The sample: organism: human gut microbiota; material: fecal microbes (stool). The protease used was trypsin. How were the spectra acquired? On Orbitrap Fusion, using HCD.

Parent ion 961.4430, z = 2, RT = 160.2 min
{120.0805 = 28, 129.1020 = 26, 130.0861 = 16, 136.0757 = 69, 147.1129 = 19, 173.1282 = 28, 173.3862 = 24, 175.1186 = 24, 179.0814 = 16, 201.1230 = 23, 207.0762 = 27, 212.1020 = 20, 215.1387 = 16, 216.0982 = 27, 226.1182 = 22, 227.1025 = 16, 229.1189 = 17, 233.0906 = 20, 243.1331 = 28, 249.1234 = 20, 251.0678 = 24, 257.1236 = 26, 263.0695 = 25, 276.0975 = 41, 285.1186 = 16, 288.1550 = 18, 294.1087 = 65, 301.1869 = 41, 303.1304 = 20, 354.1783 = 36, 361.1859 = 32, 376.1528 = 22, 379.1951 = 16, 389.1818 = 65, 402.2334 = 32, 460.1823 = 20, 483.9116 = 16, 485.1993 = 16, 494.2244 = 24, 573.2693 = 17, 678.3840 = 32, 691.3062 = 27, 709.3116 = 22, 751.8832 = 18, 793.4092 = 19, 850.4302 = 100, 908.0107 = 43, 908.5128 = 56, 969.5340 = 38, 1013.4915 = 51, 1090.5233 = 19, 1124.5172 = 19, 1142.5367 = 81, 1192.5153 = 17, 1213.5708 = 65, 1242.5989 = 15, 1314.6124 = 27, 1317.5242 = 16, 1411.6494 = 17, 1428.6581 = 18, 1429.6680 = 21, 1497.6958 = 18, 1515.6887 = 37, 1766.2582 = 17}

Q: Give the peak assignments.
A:
147.1129,y1
301.1869,y3
402.2334,y4
678.3840,y6
793.4092,y7
850.4302,y8
1013.4915,y9
1142.5367,y10
1213.5708,y11
1314.6124,y12
1428.6581,y13
1515.6887,y14
207.0762,b1
294.1087,b2
494.2244,b4
709.3116,b6
129.1020,y1-H2O
130.0861,y1-NH3
1124.5172,y10-H2O
1411.6494,y13-NH3
1497.6958,y14-H2O
276.0975,b2-H2O
389.1818,b3-H2O
691.3062,b6-H2O
179.0814,a1
379.1951,a3
173.1282,int SI-CO
201.1230,int SI
215.1387,int IT
216.0982,int NT
285.1186,int SNT-H2O
288.1550,int SIS
303.1304,int SNT
136.0757,Imm-Y
1429.6680,y13 M+1

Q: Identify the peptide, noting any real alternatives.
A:
- [Carbamyl]-YSISNTAEYGDYITGPK [85%]

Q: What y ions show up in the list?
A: y1, y3, y4, y6, y7, y8, y9, y10, y11, y12, y13 and y14.